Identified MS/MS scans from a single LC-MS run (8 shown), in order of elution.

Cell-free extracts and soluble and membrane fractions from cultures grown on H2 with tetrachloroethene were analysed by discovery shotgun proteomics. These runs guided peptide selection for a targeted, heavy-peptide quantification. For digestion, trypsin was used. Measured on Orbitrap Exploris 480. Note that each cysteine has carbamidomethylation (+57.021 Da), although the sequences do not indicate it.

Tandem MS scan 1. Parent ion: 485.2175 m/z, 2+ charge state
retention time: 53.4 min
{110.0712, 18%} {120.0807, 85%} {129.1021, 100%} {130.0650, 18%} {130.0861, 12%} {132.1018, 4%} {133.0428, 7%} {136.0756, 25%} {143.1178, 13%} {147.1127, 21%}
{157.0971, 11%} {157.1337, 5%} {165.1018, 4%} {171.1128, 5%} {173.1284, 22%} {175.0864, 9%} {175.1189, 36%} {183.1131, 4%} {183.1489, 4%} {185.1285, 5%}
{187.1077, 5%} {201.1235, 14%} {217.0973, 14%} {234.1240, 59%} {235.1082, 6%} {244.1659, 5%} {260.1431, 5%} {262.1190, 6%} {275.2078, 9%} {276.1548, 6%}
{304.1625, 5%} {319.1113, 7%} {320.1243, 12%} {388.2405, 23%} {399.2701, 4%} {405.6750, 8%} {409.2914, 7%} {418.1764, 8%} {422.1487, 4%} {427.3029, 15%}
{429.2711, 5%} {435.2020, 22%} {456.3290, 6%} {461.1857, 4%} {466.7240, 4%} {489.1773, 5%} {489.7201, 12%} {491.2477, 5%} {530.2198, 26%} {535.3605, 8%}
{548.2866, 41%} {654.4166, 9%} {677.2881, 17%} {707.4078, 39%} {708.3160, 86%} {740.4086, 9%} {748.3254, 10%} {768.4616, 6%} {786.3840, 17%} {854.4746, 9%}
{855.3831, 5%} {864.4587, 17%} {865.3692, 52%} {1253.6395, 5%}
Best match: NFCIMER
Certainty: 0.99
Could also be: none in contention
Explained peaks:
{110.0712, 18%}(n/a) {120.0807, 85%}(F immonium) {129.1021, 100%}(n/a) {130.0650, 18%}(n/a) {130.0861, 12%}(n/a) {132.1018, 4%}(n/a) {133.0428, 7%}(C(cam) immonium) {136.0756, 25%}(n/a) {143.1178, 13%}(n/a) {147.1127, 21%}(n/a)
{157.0971, 11%}(n/a) {157.1337, 5%}(n/a) {165.1018, 4%}(n/a) {171.1128, 5%}(n/a) {173.1284, 22%}(n/a) {175.0864, 9%}(n/a) {175.1189, 36%}(y(1)+) {183.1131, 4%}(n/a) {183.1489, 4%}(n/a) {185.1285, 5%}(n/a)
{187.1077, 5%}(n/a) {201.1235, 14%}(n/a) {217.0973, 14%}(n/a) {234.1240, 59%}(a(2)+) {235.1082, 6%}(n/a) {244.1659, 5%}(n/a) {260.1431, 5%}(n/a) {262.1190, 6%}(b(2)+) {275.2078, 9%}(n/a) {276.1548, 6%}(n/a)
{304.1625, 5%}(y(2)+) {319.1113, 7%}(n/a) {320.1243, 12%}(n/a) {388.2405, 23%}(n/a) {399.2701, 4%}(n/a) {405.6750, 8%}(n/a) {409.2914, 7%}(n/a) {418.1764, 8%}(y(3)-NH3+) {422.1487, 4%}(b(3)+) {427.3029, 15%}(n/a)
{429.2711, 5%}(n/a) {435.2020, 22%}(y(3)+) {456.3290, 6%}(n/a) {461.1857, 4%}(n/a) {466.7240, 4%}(n/a) {489.1773, 5%}(n/a) {489.7201, 12%}(n/a) {491.2477, 5%}(n/a) {530.2198, 26%}(n/a) {535.3605, 8%}(n/a)
{548.2866, 41%}(y(4)+) {654.4166, 9%}(n/a) {677.2881, 17%}(n/a) {707.4078, 39%}(n/a) {708.3160, 86%}(y(5)+) {740.4086, 9%}(n/a) {748.3254, 10%}(n/a) {768.4616, 6%}(n/a) {786.3840, 17%}(n/a) {854.4746, 9%}(n/a)
{855.3831, 5%}(y(6)+) {864.4587, 17%}(n/a) {865.3692, 52%}(n/a) {1253.6395, 5%}(n/a)

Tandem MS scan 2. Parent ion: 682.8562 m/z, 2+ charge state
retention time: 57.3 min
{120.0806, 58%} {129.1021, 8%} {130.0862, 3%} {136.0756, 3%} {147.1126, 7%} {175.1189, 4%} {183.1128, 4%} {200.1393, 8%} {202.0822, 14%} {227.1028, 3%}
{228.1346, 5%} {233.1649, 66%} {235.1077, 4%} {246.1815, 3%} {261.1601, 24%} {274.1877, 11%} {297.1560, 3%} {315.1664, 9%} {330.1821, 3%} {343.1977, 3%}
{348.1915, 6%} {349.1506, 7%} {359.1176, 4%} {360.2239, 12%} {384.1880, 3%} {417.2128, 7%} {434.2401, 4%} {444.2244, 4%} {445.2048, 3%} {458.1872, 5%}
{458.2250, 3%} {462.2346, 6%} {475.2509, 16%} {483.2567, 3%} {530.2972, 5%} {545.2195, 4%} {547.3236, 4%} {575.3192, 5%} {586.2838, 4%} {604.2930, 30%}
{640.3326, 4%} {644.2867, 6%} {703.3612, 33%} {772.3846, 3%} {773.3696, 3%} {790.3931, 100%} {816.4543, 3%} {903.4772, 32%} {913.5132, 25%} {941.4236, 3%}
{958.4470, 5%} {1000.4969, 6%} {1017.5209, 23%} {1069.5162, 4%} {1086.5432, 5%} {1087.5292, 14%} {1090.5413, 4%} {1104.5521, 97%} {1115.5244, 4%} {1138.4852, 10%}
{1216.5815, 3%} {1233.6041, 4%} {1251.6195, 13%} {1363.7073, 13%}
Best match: LFSNLSVEDNVK
Certainty: 0.99
Could also be: none in contention
Explained peaks:
{120.0806, 58%}(F immonium) {129.1021, 8%}(y(1)-H2O+) {130.0862, 3%}(y(1)-NH3+) {136.0756, 3%}(n/a) {147.1126, 7%}(y(1)+) {175.1189, 4%}(n/a) {183.1128, 4%}(n/a) {200.1393, 8%}(internal NL-CO) {202.0822, 14%}(internal SN) {227.1028, 3%}(n/a)
{228.1346, 5%}(internal NL) {233.1649, 66%}(a(2)+) {235.1077, 4%}(internal FS) {246.1815, 3%}(y(2)+) {261.1601, 24%}(b(2)+) {274.1877, 11%}(n/a) {297.1560, 3%}(internal SNL-H2O) {315.1664, 9%}(internal SNL) {330.1821, 3%}(b(3)-H2O+) {343.1977, 3%}(y(3)-NH3+)
{348.1915, 6%}(b(3)+) {349.1506, 7%}(internal FSN) {359.1176, 4%}(internal EDN) {360.2239, 12%}(y(3)+) {384.1880, 3%}(n/a) {417.2128, 7%}(n/a) {434.2401, 4%}(a(4)+) {444.2244, 4%}(b(4)-H2O+) {445.2048, 3%}(b(4)-NH3+) {458.1872, 5%}(internal VEDN)
{458.2250, 3%}(y(4)-NH3+) {462.2346, 6%}(b(4)+) {475.2509, 16%}(y(4)+) {483.2567, 3%}(n/a) {530.2972, 5%}(n/a) {545.2195, 4%}(n/a) {547.3236, 4%}(a(5)+) {575.3192, 5%}(b(5)+) {586.2838, 4%}(y(5)-H2O+) {604.2930, 30%}(y(5)+)
{640.3326, 4%}(n/a) {644.2867, 6%}(n/a) {703.3612, 33%}(y(6)+) {772.3846, 3%}(y(7)-H2O+) {773.3696, 3%}(y(7)-NH3+) {790.3931, 100%}(y(7)+) {816.4543, 3%}(n/a) {903.4772, 32%}(y(8)+) {913.5132, 25%}(n/a) {941.4236, 3%}(n/a)
{958.4470, 5%}(n/a) {1000.4969, 6%}(y(9)-NH3+) {1017.5209, 23%}(y(9)+) {1069.5162, 4%}(n/a) {1086.5432, 5%}(y(10)-H2O+) {1087.5292, 14%}(y(10)-NH3+) {1090.5413, 4%}(n/a) {1104.5521, 97%}(y(10)+) {1115.5244, 4%}(n/a) {1138.4852, 10%}(n/a)
{1216.5815, 3%}(n/a) {1233.6041, 4%}(y(11)-H2O+) {1251.6195, 13%}(y(11)+) {1363.7073, 13%}(n/a)

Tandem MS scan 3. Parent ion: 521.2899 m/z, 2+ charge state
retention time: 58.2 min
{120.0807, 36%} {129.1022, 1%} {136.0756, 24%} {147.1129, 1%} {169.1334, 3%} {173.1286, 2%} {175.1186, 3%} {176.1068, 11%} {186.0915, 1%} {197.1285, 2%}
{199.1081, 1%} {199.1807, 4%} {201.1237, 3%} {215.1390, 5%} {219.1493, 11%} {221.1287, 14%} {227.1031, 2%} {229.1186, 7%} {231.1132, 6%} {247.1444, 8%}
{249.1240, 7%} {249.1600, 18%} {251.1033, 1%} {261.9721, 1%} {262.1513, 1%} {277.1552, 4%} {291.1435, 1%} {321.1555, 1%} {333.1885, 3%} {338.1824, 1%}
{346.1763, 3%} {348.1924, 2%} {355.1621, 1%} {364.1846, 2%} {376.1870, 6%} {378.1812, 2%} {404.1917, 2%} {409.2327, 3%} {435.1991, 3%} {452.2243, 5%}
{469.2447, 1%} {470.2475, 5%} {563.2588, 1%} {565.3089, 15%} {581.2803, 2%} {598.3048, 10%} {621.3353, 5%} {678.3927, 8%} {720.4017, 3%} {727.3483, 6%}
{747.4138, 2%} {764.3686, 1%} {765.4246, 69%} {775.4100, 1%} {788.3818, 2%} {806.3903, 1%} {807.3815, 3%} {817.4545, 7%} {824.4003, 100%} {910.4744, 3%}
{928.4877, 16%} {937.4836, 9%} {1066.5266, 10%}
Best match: LYSIINYR
Certainty: 0.99
Could also be: none in contention
Explained peaks:
{120.0807, 36%}(n/a) {129.1022, 1%}(n/a) {136.0756, 24%}(Y immonium) {147.1129, 1%}(n/a) {169.1334, 3%}(n/a) {173.1286, 2%}(n/a) {175.1186, 3%}(y(1)+) {176.1068, 11%}(n/a) {186.0915, 1%}(n/a) {197.1285, 2%}(n/a)
{199.1081, 1%}(n/a) {199.1807, 4%}(n/a) {201.1237, 3%}(n/a) {215.1390, 5%}(n/a) {219.1493, 11%}(n/a) {221.1287, 14%}(n/a) {227.1031, 2%}(n/a) {229.1186, 7%}(n/a) {231.1132, 6%}(n/a) {247.1444, 8%}(n/a)
{249.1240, 7%}(n/a) {249.1600, 18%}(a(2)+) {251.1033, 1%}(n/a) {261.9721, 1%}(n/a) {262.1513, 1%}(n/a) {277.1552, 4%}(b(2)+) {291.1435, 1%}(n/a) {321.1555, 1%}(y(2)-NH3+) {333.1885, 3%}(n/a) {338.1824, 1%}(y(2)+)
{346.1763, 3%}(b(3)-H2O+) {348.1924, 2%}(n/a) {355.1621, 1%}(n/a) {364.1846, 2%}(b(3)+) {376.1870, 6%}(n/a) {378.1812, 2%}(n/a) {404.1917, 2%}(n/a) {409.2327, 3%}(n/a) {435.1991, 3%}(y(3)-NH3+) {452.2243, 5%}(y(3)+)
{469.2447, 1%}(n/a) {470.2475, 5%}(n/a) {563.2588, 1%}(n/a) {565.3089, 15%}(y(4)+) {581.2803, 2%}(n/a) {598.3048, 10%}(n/a) {621.3353, 5%}(n/a) {678.3927, 8%}(y(5)+) {720.4017, 3%}(n/a) {727.3483, 6%}(n/a)
{747.4138, 2%}(y(6)-H2O+) {764.3686, 1%}(n/a) {765.4246, 69%}(y(6)+) {775.4100, 1%}(n/a) {788.3818, 2%}(n/a) {806.3903, 1%}(n/a) {807.3815, 3%}(n/a) {817.4545, 7%}(n/a) {824.4003, 100%}(n/a) {910.4744, 3%}(y(7)-H2O+)
{928.4877, 16%}(y(7)+) {937.4836, 9%}(n/a) {1066.5266, 10%}(n/a)
Looks chimeric with: FTFVEIPEQHASR, charge 3, m/z 520.93; its peaks: b(2)+ 249.12, y(2)+ 262.15, y(3)+ 333.19, y(4)+ 470.25, y(5)+ 598.30, y(6)+ 727.35, y(7)+ 824.40, y(8)+ 937.48, y(9)+ 1066.53

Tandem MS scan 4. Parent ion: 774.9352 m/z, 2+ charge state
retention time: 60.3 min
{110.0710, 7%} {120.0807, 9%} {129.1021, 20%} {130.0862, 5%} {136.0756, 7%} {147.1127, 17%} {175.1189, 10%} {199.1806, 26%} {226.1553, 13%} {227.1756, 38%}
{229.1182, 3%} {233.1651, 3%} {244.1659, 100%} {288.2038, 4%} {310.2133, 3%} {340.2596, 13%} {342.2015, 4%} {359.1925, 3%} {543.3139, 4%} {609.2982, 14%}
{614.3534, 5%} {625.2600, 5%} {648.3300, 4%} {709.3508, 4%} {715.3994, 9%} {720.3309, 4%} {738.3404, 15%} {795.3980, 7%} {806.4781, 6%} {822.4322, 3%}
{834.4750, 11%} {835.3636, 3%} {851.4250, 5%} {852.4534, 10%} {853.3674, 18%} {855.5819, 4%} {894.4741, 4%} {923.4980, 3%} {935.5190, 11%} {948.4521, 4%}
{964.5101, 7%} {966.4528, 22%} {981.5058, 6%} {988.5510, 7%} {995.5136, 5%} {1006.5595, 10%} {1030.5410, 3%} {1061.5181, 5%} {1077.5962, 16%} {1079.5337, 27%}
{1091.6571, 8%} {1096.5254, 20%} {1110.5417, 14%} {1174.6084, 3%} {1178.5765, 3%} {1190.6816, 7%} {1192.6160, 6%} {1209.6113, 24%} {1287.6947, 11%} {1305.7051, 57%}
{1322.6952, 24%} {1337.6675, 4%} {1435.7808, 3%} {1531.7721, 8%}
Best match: LLLLDEHTAALDPK
Certainty: 0.99
Could also be: none in contention
Explained peaks:
{110.0710, 7%}(H immonium) {120.0807, 9%}(n/a) {129.1021, 20%}(y(1)-H2O+) {130.0862, 5%}(y(1)-NH3+) {136.0756, 7%}(n/a) {147.1127, 17%}(y(1)+) {175.1189, 10%}(n/a) {199.1806, 26%}(a(2)+) {226.1553, 13%}(y(2)-H2O+) {227.1756, 38%}(b(2)+)
{229.1182, 3%}(internal LD) {233.1651, 3%}(n/a) {244.1659, 100%}(y(2)+) {288.2038, 4%}(n/a) {310.2133, 3%}(n/a) {340.2596, 13%}(b(3)+) {342.2015, 4%}(internal LLD) {359.1925, 3%}(y(3)+) {543.3139, 4%}(y(5)+) {609.2982, 14%}(n/a)
{614.3534, 5%}(y(6)+) {625.2600, 5%}(n/a) {648.3300, 4%}(n/a) {709.3508, 4%}(n/a) {715.3994, 9%}(y(7)+) {720.3309, 4%}(n/a) {738.3404, 15%}(n/a) {795.3980, 7%}(n/a) {806.4781, 6%}(a(7)+) {822.4322, 3%}(n/a)
{834.4750, 11%}(b(7)+) {835.3636, 3%}(n/a) {851.4250, 5%}(n/a) {852.4534, 10%}(y(8)+) {853.3674, 18%}(n/a) {855.5819, 4%}(n/a) {894.4741, 4%}(n/a) {923.4980, 3%}(n/a) {935.5190, 11%}(b(8)+) {948.4521, 4%}(n/a)
{964.5101, 7%}(n/a) {966.4528, 22%}(n/a) {981.5058, 6%}(y(9)+) {988.5510, 7%}(b(9)-H2O+) {995.5136, 5%}(n/a) {1006.5595, 10%}(b(9)+) {1030.5410, 3%}(n/a) {1061.5181, 5%}(n/a) {1077.5962, 16%}(b(10)+) {1079.5337, 27%}(n/a)
{1091.6571, 8%}(n/a) {1096.5254, 20%}(y(10)+) {1110.5417, 14%}(n/a) {1174.6084, 3%}(n/a) {1178.5765, 3%}(n/a) {1190.6816, 7%}(b(11)+) {1192.6160, 6%}(n/a) {1209.6113, 24%}(y(11)+) {1287.6947, 11%}(b(12)-H2O+) {1305.7051, 57%}(b(12)+)
{1322.6952, 24%}(y(12)+) {1337.6675, 4%}(n/a) {1435.7808, 3%}(y(13)+) {1531.7721, 8%}(n/a)

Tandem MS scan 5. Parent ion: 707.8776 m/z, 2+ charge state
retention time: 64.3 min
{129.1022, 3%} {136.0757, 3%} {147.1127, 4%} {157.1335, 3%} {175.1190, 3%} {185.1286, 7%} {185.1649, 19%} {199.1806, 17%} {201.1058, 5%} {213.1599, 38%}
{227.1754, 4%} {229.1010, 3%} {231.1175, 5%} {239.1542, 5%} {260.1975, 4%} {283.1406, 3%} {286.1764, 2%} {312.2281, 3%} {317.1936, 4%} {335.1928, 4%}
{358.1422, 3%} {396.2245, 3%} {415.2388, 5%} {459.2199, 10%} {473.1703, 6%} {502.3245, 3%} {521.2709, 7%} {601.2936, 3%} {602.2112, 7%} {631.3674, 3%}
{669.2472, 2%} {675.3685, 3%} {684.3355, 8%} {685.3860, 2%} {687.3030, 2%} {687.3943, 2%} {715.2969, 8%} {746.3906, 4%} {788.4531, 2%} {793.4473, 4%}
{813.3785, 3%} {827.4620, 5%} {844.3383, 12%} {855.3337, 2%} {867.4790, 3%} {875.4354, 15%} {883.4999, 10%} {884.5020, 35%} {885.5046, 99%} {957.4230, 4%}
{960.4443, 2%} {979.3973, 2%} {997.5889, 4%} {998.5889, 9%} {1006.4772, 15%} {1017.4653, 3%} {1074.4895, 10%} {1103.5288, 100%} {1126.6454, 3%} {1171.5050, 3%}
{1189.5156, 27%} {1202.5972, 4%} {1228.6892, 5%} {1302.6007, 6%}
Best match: VLVPMEDEIEIK
Certainty: 0.99
Could also be: none in contention
Explained peaks:
{129.1022, 3%}(y(1)-H2O+) {136.0757, 3%}(n/a) {147.1127, 4%}(y(1)+) {157.1335, 3%}(n/a) {175.1190, 3%}(n/a) {185.1286, 7%}(n/a) {185.1649, 19%}(a(2)+) {199.1806, 17%}(n/a) {201.1058, 5%}(n/a) {213.1599, 38%}(b(2)+)
{227.1754, 4%}(n/a) {229.1010, 3%}(n/a) {231.1175, 5%}(n/a) {239.1542, 5%}(n/a) {260.1975, 4%}(y(2)+) {283.1406, 3%}(n/a) {286.1764, 2%}(n/a) {312.2281, 3%}(b(3)+) {317.1936, 4%}(n/a) {335.1928, 4%}(n/a)
{358.1422, 3%}(internal PME) {396.2245, 3%}(n/a) {415.2388, 5%}(n/a) {459.2199, 10%}(n/a) {473.1703, 6%}(internal PMED) {502.3245, 3%}(y(4)+) {521.2709, 7%}(n/a) {601.2936, 3%}(n/a) {602.2112, 7%}(internal PMEDE) {631.3674, 3%}(y(5)+)
{669.2472, 2%}(n/a) {675.3685, 3%}(n/a) {684.3355, 8%}(n/a) {685.3860, 2%}(n/a) {687.3030, 2%}(n/a) {687.3943, 2%}(n/a) {715.2969, 8%}(internal PMEDEI) {746.3906, 4%}(y(6)+) {788.4531, 2%}(n/a) {793.4473, 4%}(n/a)
{813.3785, 3%}(n/a) {827.4620, 5%}(n/a) {844.3383, 12%}(n/a) {855.3337, 2%}(n/a) {867.4790, 3%}(n/a) {875.4354, 15%}(y(7)+) {883.4999, 10%}(n/a) {884.5020, 35%}(n/a) {885.5046, 99%}(n/a) {957.4230, 4%}(n/a)
{960.4443, 2%}(n/a) {979.3973, 2%}(n/a) {997.5889, 4%}(n/a) {998.5889, 9%}(n/a) {1006.4772, 15%}(y(8)+) {1017.4653, 3%}(n/a) {1074.4895, 10%}(n/a) {1103.5288, 100%}(y(9)+) {1126.6454, 3%}(n/a) {1171.5050, 3%}(n/a)
{1189.5156, 27%}(n/a) {1202.5972, 4%}(y(10)+) {1228.6892, 5%}(n/a) {1302.6007, 6%}(n/a)
Looks chimeric with: ILDGGFEYWTSK, charge 2, m/z 708.35; its peaks: b(2)+ 227.18, y(3)+ 335.19, y(4)+ 521.27, y(5)+ 684.34, y(6)+ 813.38, y(7)+ 960.44, y(8)+ 1017.47, y(9)+ 1074.49, y(10)+ 1189.52, y(11)+ 1302.60

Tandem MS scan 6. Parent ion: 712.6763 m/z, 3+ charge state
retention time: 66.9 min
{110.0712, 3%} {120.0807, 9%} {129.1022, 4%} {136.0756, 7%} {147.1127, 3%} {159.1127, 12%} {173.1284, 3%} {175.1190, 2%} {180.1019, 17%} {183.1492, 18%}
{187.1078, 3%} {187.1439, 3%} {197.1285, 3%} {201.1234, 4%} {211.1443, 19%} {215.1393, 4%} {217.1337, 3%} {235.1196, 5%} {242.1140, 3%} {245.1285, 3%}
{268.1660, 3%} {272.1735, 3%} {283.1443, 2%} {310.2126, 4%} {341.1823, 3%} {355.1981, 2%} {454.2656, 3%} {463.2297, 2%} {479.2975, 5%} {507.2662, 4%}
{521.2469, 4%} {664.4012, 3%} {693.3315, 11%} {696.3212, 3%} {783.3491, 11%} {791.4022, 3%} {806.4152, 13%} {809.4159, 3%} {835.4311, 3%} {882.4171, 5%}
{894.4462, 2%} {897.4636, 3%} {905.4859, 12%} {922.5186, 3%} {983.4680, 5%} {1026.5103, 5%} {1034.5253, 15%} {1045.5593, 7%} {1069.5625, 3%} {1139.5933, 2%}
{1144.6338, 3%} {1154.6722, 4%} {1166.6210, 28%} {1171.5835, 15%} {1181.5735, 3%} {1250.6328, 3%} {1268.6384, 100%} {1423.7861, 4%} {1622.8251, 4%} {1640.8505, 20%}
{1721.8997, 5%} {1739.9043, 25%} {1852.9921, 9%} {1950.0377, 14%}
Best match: LTQSGFDFSGLTVSYEGEAK
Certainty: 0.90
Could also be: none in contention
Explained peaks:
{110.0712, 3%}(n/a) {120.0807, 9%}(F immonium) {129.1022, 4%}(y(1)-H2O+) {136.0756, 7%}(Y immonium) {147.1127, 3%}(y(1)+) {159.1127, 12%}(n/a) {173.1284, 3%}(n/a) {175.1190, 2%}(n/a) {180.1019, 17%}(n/a) {183.1492, 18%}(n/a)
{187.1078, 3%}(n/a) {187.1439, 3%}(a(2)+) {197.1285, 3%}(b(2)-H2O+) {201.1234, 4%}(y(2)-NH3+) {211.1443, 19%}(n/a) {215.1393, 4%}(b(2)+) {217.1337, 3%}(n/a) {235.1196, 5%}(n/a) {242.1140, 3%}(n/a) {245.1285, 3%}(n/a)
{268.1660, 3%}(n/a) {272.1735, 3%}(n/a) {283.1443, 2%}(n/a) {310.2126, 4%}(n/a) {341.1823, 3%}(n/a) {355.1981, 2%}(n/a) {454.2656, 3%}(n/a) {463.2297, 2%}(n/a) {479.2975, 5%}(n/a) {507.2662, 4%}(n/a)
{521.2469, 4%}(n/a) {664.4012, 3%}(n/a) {693.3315, 11%}(n/a) {696.3212, 3%}(y(6)+) {783.3491, 11%}(y(7)+) {791.4022, 3%}(n/a) {806.4152, 13%}(n/a) {809.4159, 3%}(n/a) {835.4311, 3%}(n/a) {882.4171, 5%}(y(8)+)
{894.4462, 2%}(n/a) {897.4636, 3%}(n/a) {905.4859, 12%}(n/a) {922.5186, 3%}(n/a) {983.4680, 5%}(y(9)+) {1026.5103, 5%}(n/a) {1034.5253, 15%}(n/a) {1045.5593, 7%}(n/a) {1069.5625, 3%}(n/a) {1139.5933, 2%}(n/a)
{1144.6338, 3%}(n/a) {1154.6722, 4%}(n/a) {1166.6210, 28%}(n/a) {1171.5835, 15%}(n/a) {1181.5735, 3%}(n/a) {1250.6328, 3%}(n/a) {1268.6384, 100%}(n/a) {1423.7861, 4%}(n/a) {1622.8251, 4%}(n/a) {1640.8505, 20%}(n/a)
{1721.8997, 5%}(n/a) {1739.9043, 25%}(n/a) {1852.9921, 9%}(n/a) {1950.0377, 14%}(n/a)

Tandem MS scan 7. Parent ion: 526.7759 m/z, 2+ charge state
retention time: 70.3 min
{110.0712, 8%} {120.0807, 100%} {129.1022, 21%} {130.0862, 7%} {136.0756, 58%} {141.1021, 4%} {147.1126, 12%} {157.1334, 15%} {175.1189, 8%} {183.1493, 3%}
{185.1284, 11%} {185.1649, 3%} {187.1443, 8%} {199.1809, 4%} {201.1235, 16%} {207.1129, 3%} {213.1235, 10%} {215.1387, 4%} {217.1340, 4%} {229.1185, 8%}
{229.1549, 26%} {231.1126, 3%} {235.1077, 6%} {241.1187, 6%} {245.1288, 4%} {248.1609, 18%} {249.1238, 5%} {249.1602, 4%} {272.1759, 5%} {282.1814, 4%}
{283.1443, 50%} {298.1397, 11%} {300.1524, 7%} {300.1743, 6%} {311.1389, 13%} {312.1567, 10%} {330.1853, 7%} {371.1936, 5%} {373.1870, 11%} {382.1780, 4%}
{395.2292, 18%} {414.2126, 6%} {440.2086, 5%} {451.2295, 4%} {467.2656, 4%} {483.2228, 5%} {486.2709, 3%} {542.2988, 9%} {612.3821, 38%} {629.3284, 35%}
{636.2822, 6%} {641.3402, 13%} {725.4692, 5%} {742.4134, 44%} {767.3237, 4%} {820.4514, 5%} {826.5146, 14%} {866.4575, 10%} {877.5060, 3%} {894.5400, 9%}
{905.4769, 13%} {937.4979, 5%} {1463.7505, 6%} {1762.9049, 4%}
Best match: FYISFFTK
Certainty: 0.99
Could also be: none in contention
Explained peaks:
{110.0712, 8%}(n/a) {120.0807, 100%}(F immonium) {129.1022, 21%}(y(1)-H2O+) {130.0862, 7%}(y(1)-NH3+) {136.0756, 58%}(Y immonium) {141.1021, 4%}(n/a) {147.1126, 12%}(y(1)+) {157.1334, 15%}(n/a) {175.1189, 8%}(n/a) {183.1493, 3%}(n/a)
{185.1284, 11%}(n/a) {185.1649, 3%}(n/a) {187.1443, 8%}(n/a) {199.1809, 4%}(n/a) {201.1235, 16%}(internal IS) {207.1129, 3%}(internal SF-CO) {213.1235, 10%}(n/a) {215.1387, 4%}(n/a) {217.1340, 4%}(n/a) {229.1185, 8%}(n/a)
{229.1549, 26%}(n/a) {231.1126, 3%}(internal FT-H2O) {235.1077, 6%}(internal SF) {241.1187, 6%}(n/a) {245.1288, 4%}(n/a) {248.1609, 18%}(y(2)+) {249.1238, 5%}(internal FT) {249.1602, 4%}(n/a) {272.1759, 5%}(n/a) {282.1814, 4%}(n/a)
{283.1443, 50%}(a(2)+) {298.1397, 11%}(n/a) {300.1524, 7%}(n/a) {300.1743, 6%}(n/a) {311.1389, 13%}(b(2)+) {312.1567, 10%}(n/a) {330.1853, 7%}(n/a) {371.1936, 5%}(n/a) {373.1870, 11%}(n/a) {382.1780, 4%}(internal SFF)
{395.2292, 18%}(y(3)+) {414.2126, 6%}(n/a) {440.2086, 5%}(n/a) {451.2295, 4%}(n/a) {467.2656, 4%}(n/a) {483.2228, 5%}(internal SFFT) {486.2709, 3%}(n/a) {542.2988, 9%}(y(4)+) {612.3821, 38%}(n/a) {629.3284, 35%}(y(5)+)
{636.2822, 6%}(n/a) {641.3402, 13%}(n/a) {725.4692, 5%}(n/a) {742.4134, 44%}(y(6)+) {767.3237, 4%}(n/a) {820.4514, 5%}(n/a) {826.5146, 14%}(n/a) {866.4575, 10%}(n/a) {877.5060, 3%}(n/a) {894.5400, 9%}(n/a)
{905.4769, 13%}(y(7)+) {937.4979, 5%}(n/a) {1463.7505, 6%}(n/a) {1762.9049, 4%}(n/a)

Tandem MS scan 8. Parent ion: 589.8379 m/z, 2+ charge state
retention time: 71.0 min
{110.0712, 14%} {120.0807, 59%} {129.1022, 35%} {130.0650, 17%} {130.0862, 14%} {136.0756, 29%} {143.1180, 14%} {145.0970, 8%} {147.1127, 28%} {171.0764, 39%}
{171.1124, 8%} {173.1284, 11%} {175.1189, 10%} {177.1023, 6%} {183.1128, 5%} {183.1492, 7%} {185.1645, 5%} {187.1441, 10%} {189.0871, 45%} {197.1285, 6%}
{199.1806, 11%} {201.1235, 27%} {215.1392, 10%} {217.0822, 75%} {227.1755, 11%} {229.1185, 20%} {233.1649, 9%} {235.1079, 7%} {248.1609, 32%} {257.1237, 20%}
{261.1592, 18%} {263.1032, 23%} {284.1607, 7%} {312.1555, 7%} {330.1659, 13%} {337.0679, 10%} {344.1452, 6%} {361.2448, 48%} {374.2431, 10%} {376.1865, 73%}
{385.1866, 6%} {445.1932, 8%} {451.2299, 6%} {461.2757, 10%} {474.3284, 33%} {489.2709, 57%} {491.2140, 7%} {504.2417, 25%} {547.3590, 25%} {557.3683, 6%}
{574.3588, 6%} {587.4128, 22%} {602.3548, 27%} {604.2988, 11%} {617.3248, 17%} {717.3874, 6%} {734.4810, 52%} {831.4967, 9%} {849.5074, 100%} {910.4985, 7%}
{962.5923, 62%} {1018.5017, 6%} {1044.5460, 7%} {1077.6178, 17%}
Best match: TDIDFLILTK
Certainty: 0.99
Could also be: none in contention
Explained peaks:
{110.0712, 14%}(n/a) {120.0807, 59%}(F immonium) {129.1022, 35%}(y(1)-H2O+) {130.0650, 17%}(n/a) {130.0862, 14%}(y(1)-NH3+) {136.0756, 29%}(n/a) {143.1180, 14%}(n/a) {145.0970, 8%}(n/a) {147.1127, 28%}(y(1)+) {171.0764, 39%}(n/a)
{171.1124, 8%}(n/a) {173.1284, 11%}(n/a) {175.1189, 10%}(n/a) {177.1023, 6%}(n/a) {183.1128, 5%}(n/a) {183.1492, 7%}(n/a) {185.1645, 5%}(n/a) {187.1441, 10%}(internal LT-CO) {189.0871, 45%}(a(2)+) {197.1285, 6%}(internal LT-H2O)
{199.1806, 11%}(internal LI-CO) {201.1235, 27%}(internal DI-CO) {215.1392, 10%}(internal LT) {217.0822, 75%}(b(2)+) {227.1755, 11%}(internal LI) {229.1185, 20%}(internal DI) {233.1649, 9%}(internal FL-CO) {235.1079, 7%}(internal DF-CO) {248.1609, 32%}(y(2)+) {257.1237, 20%}(n/a)
{261.1592, 18%}(internal FL) {263.1032, 23%}(internal DF) {284.1607, 7%}(n/a) {312.1555, 7%}(b(3)-H2O+) {330.1659, 13%}(b(3)+) {337.0679, 10%}(n/a) {344.1452, 6%}(internal DID) {361.2448, 48%}(y(3)+) {374.2431, 10%}(internal FLI) {376.1865, 73%}(internal IDF)
{385.1866, 6%}(n/a) {445.1932, 8%}(b(4)+) {451.2299, 6%}(n/a) {461.2757, 10%}(n/a) {474.3284, 33%}(y(4)+) {489.2709, 57%}(internal IDFL) {491.2140, 7%}(internal DIDF) {504.2417, 25%}(n/a) {547.3590, 25%}(n/a) {557.3683, 6%}(n/a)
{574.3588, 6%}(n/a) {587.4128, 22%}(y(5)+) {602.3548, 27%}(n/a) {604.2988, 11%}(n/a) {617.3248, 17%}(n/a) {717.3874, 6%}(n/a) {734.4810, 52%}(y(6)+) {831.4967, 9%}(y(7)-H2O+) {849.5074, 100%}(y(7)+) {910.4985, 7%}(n/a)
{962.5923, 62%}(y(8)+) {1018.5017, 6%}(n/a) {1044.5460, 7%}(n/a) {1077.6178, 17%}(y(9)+)